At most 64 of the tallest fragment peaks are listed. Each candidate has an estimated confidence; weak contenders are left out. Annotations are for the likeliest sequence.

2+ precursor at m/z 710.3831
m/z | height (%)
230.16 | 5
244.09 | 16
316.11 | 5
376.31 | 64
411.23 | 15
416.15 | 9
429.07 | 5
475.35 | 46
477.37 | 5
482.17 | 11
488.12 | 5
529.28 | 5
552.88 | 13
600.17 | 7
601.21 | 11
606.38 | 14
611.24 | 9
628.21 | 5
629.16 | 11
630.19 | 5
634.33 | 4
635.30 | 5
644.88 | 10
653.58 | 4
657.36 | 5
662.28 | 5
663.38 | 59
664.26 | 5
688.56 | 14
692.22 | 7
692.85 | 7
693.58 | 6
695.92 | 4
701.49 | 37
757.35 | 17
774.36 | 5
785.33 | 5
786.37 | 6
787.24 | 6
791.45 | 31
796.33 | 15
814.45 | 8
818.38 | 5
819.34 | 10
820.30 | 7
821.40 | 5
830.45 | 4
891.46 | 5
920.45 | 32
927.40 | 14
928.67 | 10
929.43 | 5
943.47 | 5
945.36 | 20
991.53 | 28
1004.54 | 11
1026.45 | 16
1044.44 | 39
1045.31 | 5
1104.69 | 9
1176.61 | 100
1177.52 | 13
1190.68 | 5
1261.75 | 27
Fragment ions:
mz,ion
376.31,y1
475.35,y2
606.38,y3
663.38,y4
791.45,y5
920.45,y6
991.53,y7
1104.69,y8
552.88,y8 2+
316.11,b2
429.07,b3
629.16,b5
757.35,b6
814.45,b7
945.36,b8
1044.44,b9
774.36,y5-NH3
411.23,b3-H2O
482.17,b4-H2O
611.24,b5-H2O
796.33,b7-H2O
927.40,b8-H2O
1026.45,b9-H2O
786.37,a7
701.49,p-H2O 2+
630.19,b5 isotope
664.26,y4 isotope
1045.31,b9 isotope
What it could be:
1. EWLAEQGMVK(tmt) (99%)
Chemical formula: C61[13C]4H103N14[15N]O18S | Error: +6.0 ppm | Bond coverage: 8 of 9 | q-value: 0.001 | Precursor neutral mass: 1418.752 Da | Order not shown by the fragments: E1-W2

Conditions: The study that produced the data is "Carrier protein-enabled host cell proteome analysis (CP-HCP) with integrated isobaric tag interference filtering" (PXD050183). Species sampled: Escherichia coli. Recorded for this sample: strain: DH5-alpha; material: cell lysate digest; medium: LB broth. Cleavage enzyme: trypsin. Instrument: Orbitrap Fusion; fragmentation: CID. MS2 resolution: low (0.5 m/z tolerance).